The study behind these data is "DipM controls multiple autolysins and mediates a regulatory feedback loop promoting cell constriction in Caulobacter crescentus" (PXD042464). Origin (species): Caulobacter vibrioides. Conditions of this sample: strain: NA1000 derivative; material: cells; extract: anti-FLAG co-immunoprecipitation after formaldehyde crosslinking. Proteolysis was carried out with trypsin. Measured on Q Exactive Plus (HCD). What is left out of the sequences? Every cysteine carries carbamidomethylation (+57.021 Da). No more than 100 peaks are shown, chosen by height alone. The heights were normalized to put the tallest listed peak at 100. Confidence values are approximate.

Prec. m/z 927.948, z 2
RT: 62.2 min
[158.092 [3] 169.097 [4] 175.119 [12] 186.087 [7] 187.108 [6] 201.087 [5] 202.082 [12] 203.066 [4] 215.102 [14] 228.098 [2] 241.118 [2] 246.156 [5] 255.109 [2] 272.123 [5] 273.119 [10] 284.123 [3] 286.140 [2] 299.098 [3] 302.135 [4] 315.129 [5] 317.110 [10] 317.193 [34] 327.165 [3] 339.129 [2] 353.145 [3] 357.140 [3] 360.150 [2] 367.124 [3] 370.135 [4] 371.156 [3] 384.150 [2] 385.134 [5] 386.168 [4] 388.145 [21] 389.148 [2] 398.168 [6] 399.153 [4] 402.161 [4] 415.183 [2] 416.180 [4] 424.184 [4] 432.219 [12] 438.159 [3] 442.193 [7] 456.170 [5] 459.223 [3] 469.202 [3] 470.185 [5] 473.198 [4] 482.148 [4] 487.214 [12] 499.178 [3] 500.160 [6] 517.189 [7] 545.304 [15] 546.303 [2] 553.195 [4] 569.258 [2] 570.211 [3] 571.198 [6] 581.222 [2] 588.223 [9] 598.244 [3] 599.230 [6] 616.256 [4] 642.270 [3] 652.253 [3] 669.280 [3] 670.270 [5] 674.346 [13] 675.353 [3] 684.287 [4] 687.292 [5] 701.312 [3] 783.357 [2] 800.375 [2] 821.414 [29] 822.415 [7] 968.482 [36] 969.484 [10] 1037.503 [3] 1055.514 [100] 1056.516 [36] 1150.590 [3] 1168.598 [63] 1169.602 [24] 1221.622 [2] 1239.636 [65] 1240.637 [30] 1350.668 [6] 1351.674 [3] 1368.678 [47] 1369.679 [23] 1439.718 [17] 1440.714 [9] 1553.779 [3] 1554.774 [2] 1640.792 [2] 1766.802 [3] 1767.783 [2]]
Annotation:
1055.514  y9
1239.636  y11
1168.598  y10
1368.678  y12
1056.516  y9 isotope
968.482  y8
317.193  y3
1240.637  y11 isotope
821.414  y7
1169.602  y10 isotope
1369.679  y12 isotope
388.145  internal-DSNA
1439.718  y13
545.304  y5
215.102  b2
674.346  y6
487.214  b5
175.119  y1
202.082  internal-SN
432.219  y4
969.484  y8 isotope
273.119  internal-SNA
317.110  internal-DSN
1440.714  y13 isotope
186.087  internal-NA
822.415  y7 isotope
1350.668  y12-H2O
187.108  a2
398.168  b4-H2O
599.230  b6-NH3
670.270  b7-NH3
201.087  internal-AE
315.129  internal-NAE
687.292  b7
470.185  b5-NH3
272.123  internal-AEA
246.156  y2
302.135  b3
616.256  b6
402.161  internal-SNAE
424.184  internal-FFE
416.180  b4
386.168  internal-NAEA
203.066  internal-DS
399.153  b4-NH3
299.098  internal-DSN-H2O
598.244  b6-H2O
158.092  y1-NH3
1351.674  y12-H2O isotope
669.280  b7-H2O
469.202  b5-H2O
675.353  y6 isotope
1150.590  y10-H2O
284.123  b3-H2O
459.223  a5
1037.503  y9-H2O
1221.622  y11-H2O
783.357  b8-NH3
1640.792  y15
255.109  internal-SNA-H2O
546.303  y5 isotope
389.148  internal-DSNA isotope
800.375  b8
Suggested sequence: VDSNAEALSFFELDAAR
Conf.: very high, 99%
Modified residues: none
Chemical formula: C81H123N21O29
Share of listed intensity explained: 86%
Backbone bonds with an ion: 15 of 16
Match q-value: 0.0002
Protein: Soluble lytic murein transglycosylase SdpA (sdpA, A0A0H3C7P1)
Protein positions: 95-111
Precursor neutral mass: 1853.881 Da
Termini: one end was not made by the enzyme
Residues the ladder does not order: V1-D2